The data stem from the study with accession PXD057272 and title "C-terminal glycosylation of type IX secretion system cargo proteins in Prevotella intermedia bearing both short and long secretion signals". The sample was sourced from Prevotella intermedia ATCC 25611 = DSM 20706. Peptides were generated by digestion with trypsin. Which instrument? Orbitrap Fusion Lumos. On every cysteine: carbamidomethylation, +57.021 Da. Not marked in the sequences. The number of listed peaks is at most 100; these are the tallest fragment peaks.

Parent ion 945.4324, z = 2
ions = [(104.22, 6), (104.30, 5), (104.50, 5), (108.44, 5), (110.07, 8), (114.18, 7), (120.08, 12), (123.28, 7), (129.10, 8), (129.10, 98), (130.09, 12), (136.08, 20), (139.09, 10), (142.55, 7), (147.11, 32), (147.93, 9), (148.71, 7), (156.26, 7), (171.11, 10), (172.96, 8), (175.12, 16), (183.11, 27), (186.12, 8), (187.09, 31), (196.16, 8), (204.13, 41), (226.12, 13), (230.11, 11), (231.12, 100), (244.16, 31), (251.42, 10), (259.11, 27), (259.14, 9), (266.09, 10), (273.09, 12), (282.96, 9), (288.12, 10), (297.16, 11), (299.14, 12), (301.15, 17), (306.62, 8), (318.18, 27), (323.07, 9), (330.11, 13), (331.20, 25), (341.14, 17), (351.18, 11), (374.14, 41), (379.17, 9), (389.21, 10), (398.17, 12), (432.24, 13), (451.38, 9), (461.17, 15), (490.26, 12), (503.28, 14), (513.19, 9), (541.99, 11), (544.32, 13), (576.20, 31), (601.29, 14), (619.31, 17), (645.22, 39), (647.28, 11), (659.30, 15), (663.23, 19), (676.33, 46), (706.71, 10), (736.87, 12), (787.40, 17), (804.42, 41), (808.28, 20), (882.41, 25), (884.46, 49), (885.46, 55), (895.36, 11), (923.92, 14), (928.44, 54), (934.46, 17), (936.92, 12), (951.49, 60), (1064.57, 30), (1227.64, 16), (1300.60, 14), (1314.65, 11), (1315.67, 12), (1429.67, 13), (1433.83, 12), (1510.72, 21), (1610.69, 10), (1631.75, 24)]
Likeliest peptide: [+26.0157]-TMDSDSYLFKGETANGK
Conf.: 0.90
Backbone bonds with an ion: 15 of 16
Protein match: Uncharacterized protein (CUC04_06410, A0A2G9IH31)
Neutral mass: 1888.850 Da
Order not fixed by the main ion series: T1-M2
Peak identities: 231.12 (a2); 129.10 (y1-H2O); 951.49 (y9); 676.33 (y7); 374.14 (b3); 804.42 (y8); 204.13 (y2); 645.22 (b6-H2O); 147.11 (y1); 576.20 (b5); 1064.57 (y10); 318.18 (y3); 259.11 (b2); 1631.75 (y15); 808.28 (b7-H2O); 136.08 (immonium Y); 663.23 (b6); 934.46 (y9-NH3); 787.40 (y8-NH3); 301.15 (y3-NH3); 619.31 (y6); 1227.64 (y11); 461.17 (b4); 659.30 (y7-NH3); 601.29 (y6-H2O); 120.08 (immonium F); 130.09 (y1-NH3); 490.26 (y5); 936.92 (precursor-NH3++); 288.12 (int GET); 389.21 (y4); 186.12 (y2-H2O)